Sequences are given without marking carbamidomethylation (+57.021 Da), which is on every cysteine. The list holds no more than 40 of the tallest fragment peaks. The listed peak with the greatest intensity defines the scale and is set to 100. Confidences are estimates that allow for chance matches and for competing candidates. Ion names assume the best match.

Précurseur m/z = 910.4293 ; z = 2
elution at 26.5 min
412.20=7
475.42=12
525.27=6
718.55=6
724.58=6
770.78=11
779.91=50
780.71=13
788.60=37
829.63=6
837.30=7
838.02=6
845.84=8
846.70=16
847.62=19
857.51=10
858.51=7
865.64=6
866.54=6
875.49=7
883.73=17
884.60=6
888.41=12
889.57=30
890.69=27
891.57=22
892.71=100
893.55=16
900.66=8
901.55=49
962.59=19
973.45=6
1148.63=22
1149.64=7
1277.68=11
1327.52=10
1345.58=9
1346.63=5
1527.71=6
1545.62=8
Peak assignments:
  475.42 y4
  718.55 y6 +KD
  847.62 y7 +E
  962.59 y8 +D
  1148.63 y10 +AD
  1277.68 y11 +E
  724.58 y13 2+ +GL
  788.60 y14 2+ +Q
  845.84 y15 2+ +D
  973.45 b9
  1345.58 b12 +EKD
  1545.62 b14 +SL
  829.63 y7-H2O
  412.20 b4-H2O
  525.27 b5-H2O
  1327.52 b12-H2O
  1527.71 b14-H2O
  901.55 prec-H2O 2+
  1149.64 y10 isotope
  1346.63 b12 isotope
Candidate: EDQGLEADDEKDSLKK [confident]
PTMs: none
Theoretical neutral mass: 1818.8483 Da
Error: -2.3 ppm
Matched intensity: 41%
Cleavages seen: 10 of 15
Protein: Isoform 3 of Rab GTPase-activating protein 1-like (Rabgap1l, A6H6A9-3)
Organism: Mus musculus
Residues whose order the peaks leave open: G4-L5, A7-D8, K11-D12, S13-L14

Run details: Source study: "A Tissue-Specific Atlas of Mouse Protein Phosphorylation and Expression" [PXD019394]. The sample originates from Mus musculus. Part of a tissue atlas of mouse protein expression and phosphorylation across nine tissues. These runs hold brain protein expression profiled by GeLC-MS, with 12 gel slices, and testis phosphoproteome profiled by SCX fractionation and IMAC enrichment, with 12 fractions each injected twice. Digestion protease: trypsin. Fragmentation by CID; spectra measured on LTQ Orbitrap. Low-resolution MS/MS; allow 0.5 m/z on fragment masses.